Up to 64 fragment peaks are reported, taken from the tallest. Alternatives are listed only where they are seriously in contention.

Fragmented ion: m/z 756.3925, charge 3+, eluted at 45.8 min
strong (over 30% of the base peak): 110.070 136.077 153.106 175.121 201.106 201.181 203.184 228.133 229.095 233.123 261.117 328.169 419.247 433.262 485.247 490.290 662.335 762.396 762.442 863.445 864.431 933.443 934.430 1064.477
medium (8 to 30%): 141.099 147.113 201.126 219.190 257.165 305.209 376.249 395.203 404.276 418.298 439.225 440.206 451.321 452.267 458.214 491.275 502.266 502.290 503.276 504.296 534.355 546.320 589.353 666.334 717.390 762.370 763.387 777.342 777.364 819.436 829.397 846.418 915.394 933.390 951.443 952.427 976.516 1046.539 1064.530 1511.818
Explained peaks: 136.077 (Imm-Y), 175.121 (y1+), 257.165 (y2-NH3+), 328.169 (internal-PMV), 485.247 (y4-NH3+), 502.290 (y4+), 662.335 (b3+), 762.396 (y6+), 777.364 (b4+), 846.418 (y7-NH3+), 863.445 (y7+), 951.443 (b6+), 976.516 (y8+), 1064.530 (b7+)
Interpretation: [+304.2054]-NQDDSSLLNLTPYPMVR
Match probability: 99%
Close rivals: none in contention
Mods: an iTRAQ 8-plex tag on the N-terminus
Elemental formula: C91[13C]7H159N26[15N]O32S
Monoisotopic mass: 2266.1570 Da
Precursor error: -0.6 ppm
Intensity explained: 27%
Cleavages seen: 9 of 16
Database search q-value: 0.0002
Protein match: Regulator of G-protein signaling 7-binding protein (Rgs7bp, Q5FVH8)
Residues: 226-242
Taxon: Rattus norvegicus
Stretches of unproven order: N1-D3, L8-N9, P12-Y13, P14-V16

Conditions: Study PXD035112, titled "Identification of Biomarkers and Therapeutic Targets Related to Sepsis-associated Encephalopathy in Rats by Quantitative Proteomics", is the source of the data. Taxonomy: Rattus norvegicus. The study looks for brain proteins altered in sepsis-associated encephalopathy in a rat model. Rats got cecal ligation and puncture (CLP) or sham surgery, whole brains were taken 24 h later, and pooled brain lysates from both groups were compared by isobaric-labelled quantitative proteomics. Conditions of this sample: strain: Sprague-Dawley; material: whole brain tissue; time: 24 h after surgery; mixed groups: cecal ligation and puncture sepsis and sham surgery. Protease: trypsin. MS instrument: TripleTOF 5600.